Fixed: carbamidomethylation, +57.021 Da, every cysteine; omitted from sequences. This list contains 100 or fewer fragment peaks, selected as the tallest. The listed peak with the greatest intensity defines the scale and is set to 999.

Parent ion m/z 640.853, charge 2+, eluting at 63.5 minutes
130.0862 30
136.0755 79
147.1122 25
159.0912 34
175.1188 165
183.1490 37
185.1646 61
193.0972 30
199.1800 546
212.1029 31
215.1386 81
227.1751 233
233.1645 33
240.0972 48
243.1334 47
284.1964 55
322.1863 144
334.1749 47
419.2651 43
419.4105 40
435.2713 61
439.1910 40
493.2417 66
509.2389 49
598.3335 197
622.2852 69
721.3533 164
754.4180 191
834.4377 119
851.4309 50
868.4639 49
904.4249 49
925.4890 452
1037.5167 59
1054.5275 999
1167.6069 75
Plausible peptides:
* LLEGNK(+27.99)YIFR	fairly confident
Theoretical neutral mass: 1279.6925 Da
Protein match: Titin (Ttn, A2ASS6)
Species: Mus musculus
Precursor neutral mass: 1279.691 Da
Order taken from the database: none
Ion assignments:
| m/z | ion |
|---|---|
| 175.1188 | y1 |
| 322.1863 | y2 |
| 435.2713 | y3 |
| 598.3335 | y4 |
| 754.4180 | y5 |
| 868.4639 | y6 |
| 925.4890 | y7 |
| 1054.5275 | y8 |
| 1167.6069 | y9 |
| 227.1751 | b2 |
| 851.4309 | y6-NH3 |
| 199.1800 | a2 |
| 215.1386 | int LE-CO |
| 243.1334 | int LE |
| 136.0755 | Y immonium |

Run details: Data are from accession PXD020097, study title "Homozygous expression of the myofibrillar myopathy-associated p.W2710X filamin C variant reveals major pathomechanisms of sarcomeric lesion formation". Sampled organism(s): Mus musculus. Recorded for this sample: material: soleus muscle fiber sarcoplasm, laser-microdissected; extract: tryptic digest. Digestion was done with trypsin. The experiment used Q Exactive as its mass spectrometer.